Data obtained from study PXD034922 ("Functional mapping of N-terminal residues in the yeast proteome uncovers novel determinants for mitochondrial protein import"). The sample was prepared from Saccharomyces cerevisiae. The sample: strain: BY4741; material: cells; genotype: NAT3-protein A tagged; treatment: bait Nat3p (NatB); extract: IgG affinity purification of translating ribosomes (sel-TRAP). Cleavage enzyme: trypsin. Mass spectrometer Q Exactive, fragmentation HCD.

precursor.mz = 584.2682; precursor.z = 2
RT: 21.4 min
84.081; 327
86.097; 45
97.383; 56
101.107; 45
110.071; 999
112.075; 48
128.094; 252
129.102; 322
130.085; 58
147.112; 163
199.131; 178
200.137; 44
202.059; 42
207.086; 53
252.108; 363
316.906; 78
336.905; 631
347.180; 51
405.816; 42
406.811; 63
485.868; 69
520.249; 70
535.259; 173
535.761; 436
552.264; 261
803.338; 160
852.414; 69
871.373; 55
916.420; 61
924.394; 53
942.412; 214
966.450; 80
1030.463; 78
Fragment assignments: 110.071 immonium H, 252.108 b2, 84.081 immonium K-NH3, 129.102 y1-H2O, 552.264 parent-CH4SO^2+, 147.112 y1, 803.338 y7, 1030.463 y9, 916.420 y8, 130.085 y1-NH3, 347.180 b3-H2O, 86.097 immonium L/I, 101.107 immonium K, 200.137 y2-H2O
Suggested sequence: HNISGYM[Oxidation]MAK (prob. 0.75); HNISGYMM[Oxidation]AK (prob. 0.10)
The doubt is over which residue is modified.
Protein: N-terminal acetyltransferase B complex catalytic subunit NAT3 (NAT3, Q06504)
Residues: 57-66
Organism: Saccharomyces cerevisiae
Neutral mass: 1166.522 Da